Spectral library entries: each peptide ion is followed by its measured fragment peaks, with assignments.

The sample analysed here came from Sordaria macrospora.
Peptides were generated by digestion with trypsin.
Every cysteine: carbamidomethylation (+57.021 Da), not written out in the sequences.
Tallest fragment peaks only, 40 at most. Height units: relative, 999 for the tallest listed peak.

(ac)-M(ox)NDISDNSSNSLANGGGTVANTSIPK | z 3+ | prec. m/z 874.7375
190.05 999 b1
202.08 61 internal-NS
226.15 98 y2-H2O
230.08 138 internal-ND
244.17 772 y2
304.10 55 b2
315.17 70 internal-NSL
343.16 124 internal-NDI
355.12 51 b3-CH4SO
357.25 70 y3
402.10 55 b3-NH3
419.12 908 b3
430.19 40 internal-NDIS
444.28 50 y4
469.24 45
487.18 53
504.21 96
532.21 208 b4
545.33 66 y5
619.24 75 b5
659.37 132 y6
685.36 74
730.41 392 y7
770.30 68
788.31 43
829.48 174 y8
841.34 51
859.36 54
930.53 60 y9
935.34 70 b8
954.49 43
987.55 149 y10
1044.57 175 y11
1101.59 313 y12
1139.60 49
1198.62 109 y13-NH3
1215.63 366 y13
1269.64 170 y14-NH3
1286.67 323 y14
1400.75 46
Match probability: 99%